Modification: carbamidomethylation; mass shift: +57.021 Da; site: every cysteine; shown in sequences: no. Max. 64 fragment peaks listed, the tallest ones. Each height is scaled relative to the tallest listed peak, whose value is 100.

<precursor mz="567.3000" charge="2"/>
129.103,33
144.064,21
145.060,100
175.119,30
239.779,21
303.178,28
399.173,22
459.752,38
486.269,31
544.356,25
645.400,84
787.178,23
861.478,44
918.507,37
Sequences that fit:
1. SGAGSETLKQR (confidence 99%)
Elemental formula: C45H80N16O18 | Theoretical neutral mass: 1132.5836 Da | Matched intensity: 78% | Cleavages seen: 7 of 10 | Source protein: Iron-sulfur cluster transfer protein NUBPL (NUBPL, Q8TB37) | Protein positions: 38-48 | Protein's organism: Homo sapiens | Peptide ends: one end was not made by the enzyme | Order not shown by the fragments: S1-G2, S5-E6, L8-K9
Annotated peaks:
129.103,33 "unassigned"
144.064,21 "unassigned"
145.060,100 "b2"
175.119,30 "y1"
239.779,21 "unassigned"
303.178,28 "y2"
399.173,22 "unassigned"
459.752,38 "y8(2+)"
486.269,31 "y9-H2O(2+)"
544.356,25 "y4"
645.400,84 "y5"
787.178,23 "unassigned"
861.478,44 "y7"
918.507,37 "y8"

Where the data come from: The sample was taken from Homo sapiens. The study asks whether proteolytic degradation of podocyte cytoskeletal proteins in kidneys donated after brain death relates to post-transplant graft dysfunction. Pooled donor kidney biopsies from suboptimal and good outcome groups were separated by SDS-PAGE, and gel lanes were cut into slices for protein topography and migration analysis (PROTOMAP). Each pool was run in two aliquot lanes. The sample: run type: fraction series; material: kidney cortex biopsy, pooled; fraction: gel slice 17. Enzyme: trypsin. Instrument = Q Exactive HF.